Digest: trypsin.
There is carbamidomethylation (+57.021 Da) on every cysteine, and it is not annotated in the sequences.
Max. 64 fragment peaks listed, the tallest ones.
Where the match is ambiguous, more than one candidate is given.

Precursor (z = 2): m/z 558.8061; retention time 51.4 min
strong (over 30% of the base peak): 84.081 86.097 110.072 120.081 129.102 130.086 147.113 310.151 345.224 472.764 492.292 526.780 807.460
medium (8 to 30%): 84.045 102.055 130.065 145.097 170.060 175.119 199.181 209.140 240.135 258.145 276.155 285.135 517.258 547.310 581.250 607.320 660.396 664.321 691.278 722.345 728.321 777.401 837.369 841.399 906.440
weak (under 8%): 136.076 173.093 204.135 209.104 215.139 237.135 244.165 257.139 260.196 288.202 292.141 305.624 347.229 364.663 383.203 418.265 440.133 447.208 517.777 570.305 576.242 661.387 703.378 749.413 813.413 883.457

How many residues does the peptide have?
Residues: 10.

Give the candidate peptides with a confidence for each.
TAHFIEASLK
How sure: 0.99

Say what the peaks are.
[(147.113, "y1 +K"), (260.196, "y2 +L"), (347.229, "y3 +S"), (418.265, "y4 +A"), (547.310, "y5 +E"), (660.396, "y6 +I"), (807.460, "y7 +F"), (472.764, "y8++ +H"), (173.093, "b2 +TA"), (310.151, "b3 +H"), (570.305, "b5 +FI"), (129.102, "y1-H2O"), (130.086, "y1-NH3"), (292.141, "b3-H2O"), (145.097, "a2"), (209.104, "internal AH"), (257.139, "internal HF-CO"), (285.135, "internal HF"), (84.045, "imm E-H2O"), (84.081, "imm K-NH3"), (86.097, "imm L/I"), (102.055, "imm E"), (110.072, "imm H"), (120.081, "imm F")]
Likely co-fragmented peptide: RM[+15.9949]YNFLEK (2+, m/z 558.78): y2 276.155, b4 581.250, b5 728.321, y6 813.413, b6 841.399